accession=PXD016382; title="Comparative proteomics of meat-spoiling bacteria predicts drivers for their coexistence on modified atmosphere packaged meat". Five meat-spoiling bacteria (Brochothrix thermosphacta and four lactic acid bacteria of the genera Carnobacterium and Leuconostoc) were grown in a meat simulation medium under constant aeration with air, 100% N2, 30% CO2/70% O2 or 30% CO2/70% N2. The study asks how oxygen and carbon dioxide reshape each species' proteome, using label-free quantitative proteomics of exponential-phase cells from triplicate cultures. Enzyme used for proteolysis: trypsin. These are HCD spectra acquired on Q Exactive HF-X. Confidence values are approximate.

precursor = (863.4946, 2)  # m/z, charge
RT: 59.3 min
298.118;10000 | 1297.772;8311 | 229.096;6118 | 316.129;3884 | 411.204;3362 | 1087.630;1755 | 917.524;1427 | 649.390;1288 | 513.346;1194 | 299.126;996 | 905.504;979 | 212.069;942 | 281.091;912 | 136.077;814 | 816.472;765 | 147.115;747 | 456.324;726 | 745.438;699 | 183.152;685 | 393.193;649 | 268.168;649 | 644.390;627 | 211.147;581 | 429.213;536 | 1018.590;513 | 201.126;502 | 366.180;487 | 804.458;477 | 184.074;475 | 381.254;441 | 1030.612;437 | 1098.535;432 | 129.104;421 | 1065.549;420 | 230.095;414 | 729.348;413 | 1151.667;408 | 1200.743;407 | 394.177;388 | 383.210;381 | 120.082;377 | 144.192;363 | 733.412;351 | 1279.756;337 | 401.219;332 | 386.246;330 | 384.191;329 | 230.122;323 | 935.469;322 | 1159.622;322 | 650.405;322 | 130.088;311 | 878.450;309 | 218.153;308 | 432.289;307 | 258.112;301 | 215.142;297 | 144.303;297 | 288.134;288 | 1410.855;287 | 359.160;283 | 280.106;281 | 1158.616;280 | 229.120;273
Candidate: NNSLPLGLTATMGPLVK
Estimated confidence: confident, 99%
Close rivals: nothing close
Formula: C76H132N20O23S
Calculated mass: 1724.9495 Da
Mass error: +14.6 ppm
Backbone bonds with an ion: 12 of 16
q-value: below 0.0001
Precursor neutral mass: 1724.975 Da
Stretches of unproven order: P5-L6, P14-V16
Marked peaks:
298.118;10000 "b3-H2O+" | 1297.772;8311 "y13+" | 229.096;6118 "b2+" | 316.129;3884 "b3+" | 411.204;3362 "b4-H2O+" | 1087.630;1755 "y11+" | 917.524;1427 "y9+" | 649.390;1288 "y13++" | 513.346;1194 "y5+" | 299.126;996 "n/a" | 905.504;979 "n/a" | 212.069;942 "b2-NH3+" | 281.091;912 "n/a" | 136.077;814 "n/a" | 816.472;765 "y8+" | 147.115;747 "y1+" | 456.324;726 "y4+" | 745.438;699 "y7+" | 183.152;685 "int. LP-CO" | 393.193;649 "n/a" | 268.168;649 "int. PLG" | 644.390;627 "y6+" | 211.147;581 "int. LP" | 429.213;536 "b4+" | 1018.590;513 "n/a" | 201.126;502 "int. SL" | 366.180;487 "n/a" | 804.458;477 "n/a" | 184.074;475 "n/a" | 381.254;441 "int. LPLG" | 1030.612;437 "y10+" | 1098.535;432 "n/a" | 129.104;421 "y1-H2O+" | 1065.549;420 "n/a" | 230.095;414 "n/a" | 729.348;413 "n/a" | 1151.667;408 "n/a" | 1200.743;407 "n/a" | 394.177;388 "n/a" | 383.210;381 "n/a" | 120.082;377 "n/a" | 144.192;363 "n/a" | 733.412;351 "n/a" | 1279.756;337 "y13-H2O+" | 401.219;332 "a4+" | 386.246;330 "n/a" | 384.191;329 "n/a" | 230.122;323 "n/a" | 935.469;322 "n/a" | 1159.622;322 "n/a" | 650.405;322 "n/a" | 130.088;311 "y1-NH3+" | 878.450;309 "n/a" | 218.153;308 "n/a" | 432.289;307 "n/a" | 258.112;301 "n/a" | 215.142;297 "int. LT" | 144.303;297 "n/a" | 288.134;288 "a3+" | 1410.855;287 "y14+" | 359.160;283 "n/a" | 280.106;281 "n/a" | 1158.616;280 "n/a" | 229.120;273 "n/a"